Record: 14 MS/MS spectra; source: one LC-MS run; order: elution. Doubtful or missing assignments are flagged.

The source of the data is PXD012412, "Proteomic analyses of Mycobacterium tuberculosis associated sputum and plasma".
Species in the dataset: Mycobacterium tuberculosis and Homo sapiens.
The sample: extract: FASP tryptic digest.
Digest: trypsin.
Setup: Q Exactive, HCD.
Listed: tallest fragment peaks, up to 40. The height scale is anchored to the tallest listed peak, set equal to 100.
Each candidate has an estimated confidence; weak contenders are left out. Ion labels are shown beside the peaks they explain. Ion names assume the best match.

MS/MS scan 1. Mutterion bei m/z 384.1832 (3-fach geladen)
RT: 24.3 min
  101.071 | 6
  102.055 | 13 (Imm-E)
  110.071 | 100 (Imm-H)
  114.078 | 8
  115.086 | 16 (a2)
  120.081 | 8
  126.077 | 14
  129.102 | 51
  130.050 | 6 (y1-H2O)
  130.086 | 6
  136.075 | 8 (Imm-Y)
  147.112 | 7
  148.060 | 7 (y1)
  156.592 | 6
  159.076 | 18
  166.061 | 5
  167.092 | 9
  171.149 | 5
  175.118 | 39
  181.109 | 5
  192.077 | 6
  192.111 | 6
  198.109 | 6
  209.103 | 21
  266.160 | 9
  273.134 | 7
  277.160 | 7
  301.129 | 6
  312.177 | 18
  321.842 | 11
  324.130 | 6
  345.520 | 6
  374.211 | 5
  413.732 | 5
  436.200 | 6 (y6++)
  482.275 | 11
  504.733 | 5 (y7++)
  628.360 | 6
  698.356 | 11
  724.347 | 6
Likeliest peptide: AAHYH[Carbamidomethyl]THKE (outside chance, 15%); alternatively AAHYHTH[Carbamidomethyl]KE (outside chance, 15%); alternatively AAH[Carbamidomethyl]YHTHKE (outside chance, 10%); alternatively anything else (uncertain, 60%)
Same sequence; the site is what is uncertain.
Neutral mass: 1149.528 Da

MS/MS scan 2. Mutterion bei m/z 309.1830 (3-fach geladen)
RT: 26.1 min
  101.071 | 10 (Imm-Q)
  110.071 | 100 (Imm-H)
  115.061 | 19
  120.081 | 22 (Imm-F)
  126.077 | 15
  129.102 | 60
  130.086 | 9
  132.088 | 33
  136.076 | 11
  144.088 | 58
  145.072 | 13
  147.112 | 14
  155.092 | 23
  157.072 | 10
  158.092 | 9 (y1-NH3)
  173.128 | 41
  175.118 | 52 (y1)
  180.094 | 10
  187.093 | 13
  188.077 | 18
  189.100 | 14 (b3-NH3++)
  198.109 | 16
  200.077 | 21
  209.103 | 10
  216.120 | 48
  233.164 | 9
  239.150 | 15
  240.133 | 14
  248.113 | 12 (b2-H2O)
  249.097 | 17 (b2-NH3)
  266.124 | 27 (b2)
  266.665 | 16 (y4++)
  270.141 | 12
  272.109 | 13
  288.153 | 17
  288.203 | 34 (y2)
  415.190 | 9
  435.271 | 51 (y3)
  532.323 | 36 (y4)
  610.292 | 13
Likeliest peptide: HQKPFIR (secure, 99%)
Monoisotopic mass: 924.5294 Da; Precursor error: -2.4 ppm; Bonds covered: 5 of 6; From protein: Mucin-7 (MUC7, Q8TAX7); Organism: Homo sapiens; Neutral mass: 924.527 Da; Peptide ends: one end was not made by the enzyme; Order not fixed by the main ion series: H1-Q2

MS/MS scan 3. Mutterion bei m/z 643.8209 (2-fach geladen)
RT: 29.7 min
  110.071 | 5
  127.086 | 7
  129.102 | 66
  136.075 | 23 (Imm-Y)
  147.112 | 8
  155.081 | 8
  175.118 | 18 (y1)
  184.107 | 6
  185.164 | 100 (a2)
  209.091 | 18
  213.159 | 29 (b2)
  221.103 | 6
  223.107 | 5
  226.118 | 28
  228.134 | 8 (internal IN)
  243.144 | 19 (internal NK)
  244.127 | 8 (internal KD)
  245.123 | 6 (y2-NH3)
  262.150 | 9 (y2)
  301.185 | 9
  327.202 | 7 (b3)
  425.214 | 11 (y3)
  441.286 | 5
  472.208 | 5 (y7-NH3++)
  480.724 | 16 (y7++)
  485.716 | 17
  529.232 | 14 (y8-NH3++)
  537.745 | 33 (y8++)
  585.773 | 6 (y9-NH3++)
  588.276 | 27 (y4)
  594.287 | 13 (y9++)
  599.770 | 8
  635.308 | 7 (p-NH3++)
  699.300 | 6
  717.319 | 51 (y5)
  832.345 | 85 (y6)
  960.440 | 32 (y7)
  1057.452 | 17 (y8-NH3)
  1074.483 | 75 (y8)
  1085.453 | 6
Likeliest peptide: VINKDEYYSR (secure, 99%)
Monoisotopic mass: 1285.6303 Da; Precursor error: -2.3 ppm; Bonds covered: 9 of 9; From protein: Cystatin-D (CST5, P28325); Organism: Homo sapiens; Neutral mass: 1285.627 Da; Order not fixed by the main ion series: none

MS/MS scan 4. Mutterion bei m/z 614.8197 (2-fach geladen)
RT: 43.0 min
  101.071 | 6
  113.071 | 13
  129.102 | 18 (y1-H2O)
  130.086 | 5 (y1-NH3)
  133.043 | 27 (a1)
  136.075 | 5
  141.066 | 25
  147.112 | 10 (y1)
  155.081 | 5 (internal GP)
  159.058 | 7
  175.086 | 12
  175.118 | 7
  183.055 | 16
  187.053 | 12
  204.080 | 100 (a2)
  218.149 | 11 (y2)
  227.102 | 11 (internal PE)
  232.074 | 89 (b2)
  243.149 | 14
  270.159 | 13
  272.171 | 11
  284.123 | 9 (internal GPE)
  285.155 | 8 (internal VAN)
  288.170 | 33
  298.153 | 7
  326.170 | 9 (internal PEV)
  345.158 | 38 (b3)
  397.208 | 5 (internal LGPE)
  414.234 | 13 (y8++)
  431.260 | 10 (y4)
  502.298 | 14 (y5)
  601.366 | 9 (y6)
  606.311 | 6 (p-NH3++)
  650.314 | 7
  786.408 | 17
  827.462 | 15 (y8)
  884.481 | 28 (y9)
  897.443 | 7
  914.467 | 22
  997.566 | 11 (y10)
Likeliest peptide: C[Carbamidomethyl]ALGPEVANVAK (secure, 99%)
Monoisotopic mass: 1227.6282 Da; Precursor error: -2.7 ppm; Bonds covered: 8 of 11; From protein: Polymeric immunoglobulin receptor (PIGR, P01833); Organism: Homo sapiens; Neutral mass: 1227.625 Da; Peptide ends: one end was not made by the enzyme; Order not fixed by the main ion series: C1-A2, P5-E6, N9-V10

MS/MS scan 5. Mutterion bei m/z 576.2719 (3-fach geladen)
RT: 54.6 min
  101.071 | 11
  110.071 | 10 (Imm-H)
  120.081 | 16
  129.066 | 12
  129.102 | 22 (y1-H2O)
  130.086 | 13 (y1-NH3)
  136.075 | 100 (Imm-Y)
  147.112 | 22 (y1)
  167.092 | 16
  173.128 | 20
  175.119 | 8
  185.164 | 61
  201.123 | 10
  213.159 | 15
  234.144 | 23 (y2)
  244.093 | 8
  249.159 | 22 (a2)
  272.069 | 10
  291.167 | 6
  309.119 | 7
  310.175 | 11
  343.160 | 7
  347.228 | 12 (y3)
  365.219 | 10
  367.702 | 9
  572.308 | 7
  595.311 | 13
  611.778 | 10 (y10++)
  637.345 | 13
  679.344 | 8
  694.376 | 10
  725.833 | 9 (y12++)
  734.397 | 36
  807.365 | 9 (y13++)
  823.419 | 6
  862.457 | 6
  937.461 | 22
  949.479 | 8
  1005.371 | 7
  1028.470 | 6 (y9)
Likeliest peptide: LYDLH[Carbamidomethyl]GDC[Carbamidomethyl]SYVLSK (favoured, 70%); alternatively anything else (outside chance, 30%)
Neutral mass: 1725.794 Da

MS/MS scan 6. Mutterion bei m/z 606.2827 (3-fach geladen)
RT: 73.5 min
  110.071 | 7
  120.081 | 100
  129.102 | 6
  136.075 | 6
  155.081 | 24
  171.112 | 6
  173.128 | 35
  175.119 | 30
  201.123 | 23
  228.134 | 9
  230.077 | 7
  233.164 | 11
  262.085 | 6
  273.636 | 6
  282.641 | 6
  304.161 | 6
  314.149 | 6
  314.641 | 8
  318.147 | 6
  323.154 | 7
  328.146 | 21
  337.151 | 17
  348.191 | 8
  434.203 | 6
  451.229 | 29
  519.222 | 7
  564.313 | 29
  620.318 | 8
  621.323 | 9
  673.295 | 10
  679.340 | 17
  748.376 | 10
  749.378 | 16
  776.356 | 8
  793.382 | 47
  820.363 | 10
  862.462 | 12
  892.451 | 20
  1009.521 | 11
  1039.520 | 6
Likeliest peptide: no confident match
Neutral mass: 1815.826 Da

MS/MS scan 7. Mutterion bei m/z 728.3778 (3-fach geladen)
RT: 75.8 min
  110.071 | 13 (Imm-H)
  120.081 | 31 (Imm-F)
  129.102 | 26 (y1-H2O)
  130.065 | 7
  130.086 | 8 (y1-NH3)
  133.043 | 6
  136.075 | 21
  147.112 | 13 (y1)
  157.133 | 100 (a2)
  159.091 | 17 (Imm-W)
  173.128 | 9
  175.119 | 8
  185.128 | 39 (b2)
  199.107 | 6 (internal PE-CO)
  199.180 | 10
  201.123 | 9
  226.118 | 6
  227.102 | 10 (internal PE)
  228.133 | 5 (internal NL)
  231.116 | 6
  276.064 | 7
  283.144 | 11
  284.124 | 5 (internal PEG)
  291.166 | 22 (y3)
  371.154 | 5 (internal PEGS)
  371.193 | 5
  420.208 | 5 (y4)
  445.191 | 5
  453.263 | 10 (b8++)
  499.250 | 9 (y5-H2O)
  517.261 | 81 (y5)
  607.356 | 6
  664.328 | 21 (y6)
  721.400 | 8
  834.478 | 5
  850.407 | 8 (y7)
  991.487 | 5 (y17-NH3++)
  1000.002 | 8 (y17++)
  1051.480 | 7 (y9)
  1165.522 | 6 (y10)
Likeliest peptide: AILDKLHNLNSNWFPEGSK (secure, 99%)
Monoisotopic mass: 2182.1171 Da; Precursor error: -2.5 ppm; Bonds covered: 10 of 18; From protein: Alpha-amylase 1A (AMY1A, P0DUB6); Organism: Homo sapiens; Neutral mass: 2182.112 Da; Order not fixed by the main ion series: A1-I2, L3-N8, S11-N12, G17-S18

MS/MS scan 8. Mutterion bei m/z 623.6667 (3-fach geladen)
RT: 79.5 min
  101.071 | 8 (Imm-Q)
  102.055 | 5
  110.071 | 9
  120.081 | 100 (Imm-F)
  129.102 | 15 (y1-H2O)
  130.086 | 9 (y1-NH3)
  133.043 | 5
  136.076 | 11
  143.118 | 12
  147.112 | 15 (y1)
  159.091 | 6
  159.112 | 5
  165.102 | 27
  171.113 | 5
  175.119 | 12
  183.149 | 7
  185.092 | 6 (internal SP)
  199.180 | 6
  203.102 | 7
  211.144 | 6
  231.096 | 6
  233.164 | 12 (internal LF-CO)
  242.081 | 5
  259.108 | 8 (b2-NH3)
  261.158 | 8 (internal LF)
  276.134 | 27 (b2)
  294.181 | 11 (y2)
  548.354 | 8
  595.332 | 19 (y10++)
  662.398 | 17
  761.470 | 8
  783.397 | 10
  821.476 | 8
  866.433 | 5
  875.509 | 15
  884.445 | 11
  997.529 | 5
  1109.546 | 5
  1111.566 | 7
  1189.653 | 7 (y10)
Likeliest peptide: FQLFGSPSGQK[Carbamidomethyl]DLLFK (outside chance, 25%); alternatively FQLFGSPSGQKD[Carbamidomethyl]LLFK (outside chance, 10%); alternatively anything else (favoured, 65%)
Same sequence; the site is what is uncertain.
Neutral mass: 1867.978 Da

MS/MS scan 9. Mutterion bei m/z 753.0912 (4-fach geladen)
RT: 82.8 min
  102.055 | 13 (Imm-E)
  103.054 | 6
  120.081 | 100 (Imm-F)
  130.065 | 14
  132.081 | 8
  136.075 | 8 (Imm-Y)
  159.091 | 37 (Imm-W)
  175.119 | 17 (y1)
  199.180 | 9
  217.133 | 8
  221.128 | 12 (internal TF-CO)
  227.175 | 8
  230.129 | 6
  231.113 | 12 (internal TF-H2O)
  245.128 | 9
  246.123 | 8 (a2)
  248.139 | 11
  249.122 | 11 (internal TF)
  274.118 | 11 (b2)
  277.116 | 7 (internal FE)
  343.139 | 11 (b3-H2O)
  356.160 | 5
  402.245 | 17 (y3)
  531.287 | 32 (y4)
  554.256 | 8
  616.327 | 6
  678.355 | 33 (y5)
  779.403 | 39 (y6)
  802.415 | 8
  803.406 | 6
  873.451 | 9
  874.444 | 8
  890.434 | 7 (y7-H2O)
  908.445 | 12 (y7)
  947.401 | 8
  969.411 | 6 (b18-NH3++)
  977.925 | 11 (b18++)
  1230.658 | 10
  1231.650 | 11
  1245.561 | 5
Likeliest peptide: WSSWYN[Deamidated]GHRPEPGLGGGDFETFENLR (favoured, 70%); alternatively anything else (outside chance, 30%)
Neutral mass: 3008.336 Da

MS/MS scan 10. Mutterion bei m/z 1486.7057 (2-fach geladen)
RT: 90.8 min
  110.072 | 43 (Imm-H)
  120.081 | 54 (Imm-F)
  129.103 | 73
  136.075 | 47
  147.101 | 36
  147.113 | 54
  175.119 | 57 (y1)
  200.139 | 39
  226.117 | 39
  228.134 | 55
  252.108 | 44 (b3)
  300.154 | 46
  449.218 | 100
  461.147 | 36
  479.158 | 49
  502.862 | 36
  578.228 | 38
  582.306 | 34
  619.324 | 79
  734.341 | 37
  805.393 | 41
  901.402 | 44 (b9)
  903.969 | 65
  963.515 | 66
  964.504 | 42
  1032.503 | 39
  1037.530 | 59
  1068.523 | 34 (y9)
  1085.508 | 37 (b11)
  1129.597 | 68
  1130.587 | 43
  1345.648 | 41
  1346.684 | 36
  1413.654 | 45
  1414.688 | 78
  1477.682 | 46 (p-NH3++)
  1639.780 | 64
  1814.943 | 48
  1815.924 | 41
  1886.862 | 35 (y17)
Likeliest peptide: GGHFC[Carbamidomethyl]GATLIAPN[Deamidated]FVMSAAHC[Carbamidomethyl]VANVNVR with an M+1 precursor (uncertain, 60%); alternatively anything else (uncertain, 40%)
Neutral mass: 2971.397 Da (M+1 peak)

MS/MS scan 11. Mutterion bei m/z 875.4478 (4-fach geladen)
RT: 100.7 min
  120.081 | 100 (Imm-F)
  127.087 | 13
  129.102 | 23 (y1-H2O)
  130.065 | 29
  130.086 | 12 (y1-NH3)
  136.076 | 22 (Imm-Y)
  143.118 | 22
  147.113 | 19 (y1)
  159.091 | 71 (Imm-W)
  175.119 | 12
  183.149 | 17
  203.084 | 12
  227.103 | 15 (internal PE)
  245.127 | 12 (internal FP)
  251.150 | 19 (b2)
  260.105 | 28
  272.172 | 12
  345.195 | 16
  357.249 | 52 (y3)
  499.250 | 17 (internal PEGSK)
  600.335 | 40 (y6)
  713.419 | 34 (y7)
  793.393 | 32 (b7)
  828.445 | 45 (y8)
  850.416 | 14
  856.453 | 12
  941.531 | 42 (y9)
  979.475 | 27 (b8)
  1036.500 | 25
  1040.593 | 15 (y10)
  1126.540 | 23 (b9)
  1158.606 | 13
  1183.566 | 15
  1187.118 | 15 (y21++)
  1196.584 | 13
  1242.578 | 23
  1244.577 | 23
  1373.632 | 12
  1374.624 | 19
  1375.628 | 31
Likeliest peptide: LHNLNSNWFPEGSKPFIYQE[Carbamidomethyl]VIDLGGEPIK (outside chance, 10%); alternatively LHNLNSNWFPEGSK[Carbamidomethyl]PFIYQEVIDLGGEPIK (outside chance, 10%); alternatively LHNLNSNWFPE[Carbamidomethyl]GSKPFIYQEVIDLGGEPIK (outside chance, 10%); alternatively anything else (favoured, 70%)
Same sequence; the site is what is uncertain.
Neutral mass: 3497.762 Da

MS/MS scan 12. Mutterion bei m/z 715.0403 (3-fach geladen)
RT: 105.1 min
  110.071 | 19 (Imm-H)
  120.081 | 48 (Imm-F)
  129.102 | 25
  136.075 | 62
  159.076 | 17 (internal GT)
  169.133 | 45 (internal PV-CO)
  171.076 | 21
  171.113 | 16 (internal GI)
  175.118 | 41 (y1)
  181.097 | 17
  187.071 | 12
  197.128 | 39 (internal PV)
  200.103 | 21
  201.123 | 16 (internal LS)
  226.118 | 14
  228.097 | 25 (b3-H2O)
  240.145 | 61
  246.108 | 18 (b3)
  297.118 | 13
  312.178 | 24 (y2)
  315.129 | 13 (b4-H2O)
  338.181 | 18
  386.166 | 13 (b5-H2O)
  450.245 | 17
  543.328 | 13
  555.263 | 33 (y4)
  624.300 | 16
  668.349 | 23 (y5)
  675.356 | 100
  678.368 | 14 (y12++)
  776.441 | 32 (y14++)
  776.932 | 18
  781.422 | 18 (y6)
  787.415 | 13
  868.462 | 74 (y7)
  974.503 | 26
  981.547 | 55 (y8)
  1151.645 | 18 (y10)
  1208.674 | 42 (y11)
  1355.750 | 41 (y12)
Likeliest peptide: SGTSASTPVFGGILSLINEHR (secure, 99%)
Monoisotopic mass: 2142.1069 Da; Precursor error: -3.7 ppm; Bonds covered: 12 of 20; From protein: Tripeptidyl-peptidase 1 (TPP1, O14773); Organism: Homo sapiens; Neutral mass: 2142.099 Da; Peptide ends: one end was not made by the enzyme; Order not fixed by the main ion series: S1-T3, S4-T7, P8-V9, G12-I13, N18-E19

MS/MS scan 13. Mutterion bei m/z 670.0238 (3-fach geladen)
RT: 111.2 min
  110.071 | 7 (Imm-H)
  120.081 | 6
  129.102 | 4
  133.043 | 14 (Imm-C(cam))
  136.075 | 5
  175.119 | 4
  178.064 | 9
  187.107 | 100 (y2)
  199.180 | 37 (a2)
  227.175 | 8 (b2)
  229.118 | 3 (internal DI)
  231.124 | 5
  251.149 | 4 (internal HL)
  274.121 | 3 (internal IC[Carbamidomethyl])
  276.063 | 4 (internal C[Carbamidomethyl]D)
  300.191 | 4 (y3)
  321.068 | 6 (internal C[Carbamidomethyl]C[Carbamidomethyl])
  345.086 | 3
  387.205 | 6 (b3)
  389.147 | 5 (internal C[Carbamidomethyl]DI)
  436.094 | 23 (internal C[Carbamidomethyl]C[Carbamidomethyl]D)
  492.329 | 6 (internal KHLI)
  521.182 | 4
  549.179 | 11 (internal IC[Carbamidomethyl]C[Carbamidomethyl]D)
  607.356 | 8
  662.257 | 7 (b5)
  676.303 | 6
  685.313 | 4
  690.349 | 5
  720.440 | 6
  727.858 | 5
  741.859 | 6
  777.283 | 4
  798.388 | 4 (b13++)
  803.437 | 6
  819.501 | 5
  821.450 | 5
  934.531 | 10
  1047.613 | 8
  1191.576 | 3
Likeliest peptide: LIC[Carbamidomethyl]C[Carbamidomethyl]DILDVLDKHLIPA (favoured, 80%); alternatively anything else (outside chance, 20%)
Neutral mass: 2007.050 Da

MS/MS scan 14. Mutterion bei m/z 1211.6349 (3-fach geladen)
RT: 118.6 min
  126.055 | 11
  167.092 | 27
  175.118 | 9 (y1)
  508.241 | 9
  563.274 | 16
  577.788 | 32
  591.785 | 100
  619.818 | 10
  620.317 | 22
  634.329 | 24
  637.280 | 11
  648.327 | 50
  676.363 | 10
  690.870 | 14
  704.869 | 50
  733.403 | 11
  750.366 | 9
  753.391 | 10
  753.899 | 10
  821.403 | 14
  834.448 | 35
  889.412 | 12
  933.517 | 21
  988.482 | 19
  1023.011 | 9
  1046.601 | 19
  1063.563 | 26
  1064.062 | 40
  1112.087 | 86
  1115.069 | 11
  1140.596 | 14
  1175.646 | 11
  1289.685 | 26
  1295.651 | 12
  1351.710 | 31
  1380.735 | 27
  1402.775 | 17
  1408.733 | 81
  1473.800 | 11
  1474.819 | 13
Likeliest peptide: LSTSTN[Deamidated]GVAFM[Oxidation]GILDGRPGNPLQNLQHVNLKAPR (outside chance, 25%); alternatively LSTSTNGVAFM[Oxidation]GILDGRPGNPLQN[Deamidated]LQHVNLKAPR (outside chance, 5%); alternatively LSTSTNGVAFM[Oxidation]GILDGRPGNPLQNLQHVN[Deamidated]LKAPR (outside chance, 5%); alternatively anything else (favoured, 65%)
Neutral mass: 3631.883 Da